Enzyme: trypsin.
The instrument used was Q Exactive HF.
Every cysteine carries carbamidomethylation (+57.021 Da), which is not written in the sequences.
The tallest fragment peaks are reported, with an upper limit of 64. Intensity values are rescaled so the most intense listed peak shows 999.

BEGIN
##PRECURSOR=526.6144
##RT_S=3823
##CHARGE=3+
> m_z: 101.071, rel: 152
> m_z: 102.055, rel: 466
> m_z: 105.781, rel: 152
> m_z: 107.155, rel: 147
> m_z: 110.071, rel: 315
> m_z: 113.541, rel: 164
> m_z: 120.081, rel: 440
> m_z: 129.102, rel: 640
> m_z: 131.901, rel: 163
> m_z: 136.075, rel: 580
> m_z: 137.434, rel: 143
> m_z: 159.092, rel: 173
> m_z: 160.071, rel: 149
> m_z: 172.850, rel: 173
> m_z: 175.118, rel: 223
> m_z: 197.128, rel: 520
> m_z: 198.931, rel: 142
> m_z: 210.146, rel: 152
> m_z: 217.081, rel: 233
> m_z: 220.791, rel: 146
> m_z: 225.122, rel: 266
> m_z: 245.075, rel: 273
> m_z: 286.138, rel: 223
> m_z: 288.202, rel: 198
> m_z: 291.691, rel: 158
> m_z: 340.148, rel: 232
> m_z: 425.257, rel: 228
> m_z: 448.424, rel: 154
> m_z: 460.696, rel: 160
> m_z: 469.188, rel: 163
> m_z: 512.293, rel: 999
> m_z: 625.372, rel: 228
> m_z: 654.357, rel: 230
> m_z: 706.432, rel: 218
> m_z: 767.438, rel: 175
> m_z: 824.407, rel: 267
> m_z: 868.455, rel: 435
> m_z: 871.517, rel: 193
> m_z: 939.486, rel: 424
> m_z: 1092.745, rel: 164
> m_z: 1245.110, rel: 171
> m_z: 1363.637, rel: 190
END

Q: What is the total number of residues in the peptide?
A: A total of 13 residues.

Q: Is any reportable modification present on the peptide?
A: Yes. To be listed: cyclisation to pyroglutamate on the N-terminus.

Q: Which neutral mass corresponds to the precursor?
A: 1576.821 Da, found by subtracting 1.00728 from the m/z and multiplying the difference by 3.

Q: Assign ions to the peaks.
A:
- 175.12: y1+
- 288.20: y2+
- 425.26: y3+
- 512.29: y4+
- 625.37: y5+
- 868.46: y7+
- 225.12: b2+
- 340.15: b3+
- 469.19: b4+
- 824.41: b7+
- 197.13: a2+
- 101.07: imm. Q
- 102.06: imm. E
- 110.07: imm. H

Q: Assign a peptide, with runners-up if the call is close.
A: (pyro)-QLDELKNELSHLR
Chance of being right: 0.99
Competing matches: none